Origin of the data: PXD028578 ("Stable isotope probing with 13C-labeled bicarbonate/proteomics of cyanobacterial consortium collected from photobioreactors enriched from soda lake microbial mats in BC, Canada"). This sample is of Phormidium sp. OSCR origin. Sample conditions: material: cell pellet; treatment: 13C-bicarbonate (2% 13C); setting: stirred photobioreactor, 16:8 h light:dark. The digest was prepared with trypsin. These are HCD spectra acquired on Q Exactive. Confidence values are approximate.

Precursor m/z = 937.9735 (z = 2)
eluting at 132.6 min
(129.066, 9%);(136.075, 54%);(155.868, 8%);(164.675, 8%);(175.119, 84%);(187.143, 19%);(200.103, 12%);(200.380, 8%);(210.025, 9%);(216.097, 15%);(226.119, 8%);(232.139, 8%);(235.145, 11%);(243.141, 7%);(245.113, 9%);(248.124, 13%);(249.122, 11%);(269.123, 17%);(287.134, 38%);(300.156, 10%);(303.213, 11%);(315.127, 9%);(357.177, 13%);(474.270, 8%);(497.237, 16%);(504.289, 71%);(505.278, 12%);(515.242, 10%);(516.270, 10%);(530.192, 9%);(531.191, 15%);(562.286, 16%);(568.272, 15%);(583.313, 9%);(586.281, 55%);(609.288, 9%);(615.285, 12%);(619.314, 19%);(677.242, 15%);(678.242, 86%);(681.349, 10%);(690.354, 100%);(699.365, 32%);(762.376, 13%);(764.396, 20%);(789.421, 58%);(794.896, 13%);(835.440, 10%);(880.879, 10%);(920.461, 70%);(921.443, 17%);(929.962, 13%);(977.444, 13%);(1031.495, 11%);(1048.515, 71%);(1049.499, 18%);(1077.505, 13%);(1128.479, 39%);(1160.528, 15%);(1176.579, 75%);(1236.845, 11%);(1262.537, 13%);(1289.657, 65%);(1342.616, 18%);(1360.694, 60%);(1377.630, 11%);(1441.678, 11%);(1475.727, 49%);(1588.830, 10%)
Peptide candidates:
1. ASQLDALQQMVADSNKR (prob. 0.99)
Elemental formula: C76H131N25O28S
Calculated mass: 1873.9316 Da
Matched intensity: 60%
Bonds covered: 13 of 16
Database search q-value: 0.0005
Observed mass: 1873.932 Da
Cleavage: one end was not made by the enzyme
Residues the ladder does not order: A1-Q3, S14-N15
Ions assigned:
- 175.119: y1
- 303.213: y2
- 504.289: y4
- 619.314: y5
- 690.354: y6
- 789.421: y7
- 920.461: y8
- 1048.515: y9
- 1176.579: y10
- 1289.657: y11
- 1360.694: y12
- 1475.727: y13
- 794.896: y14^2
- 287.134: b3
- 515.242: b5
- 586.281: b6
- 699.365: b7
- 1031.495: y9-NH3
- 269.123: b3-H2O
- 497.237: b5-H2O
- 568.272: b6-H2O
- 681.349: b7-H2O
- 216.097: int(SQ)
- 300.156: int(LDA)
- 357.177: int(QLD)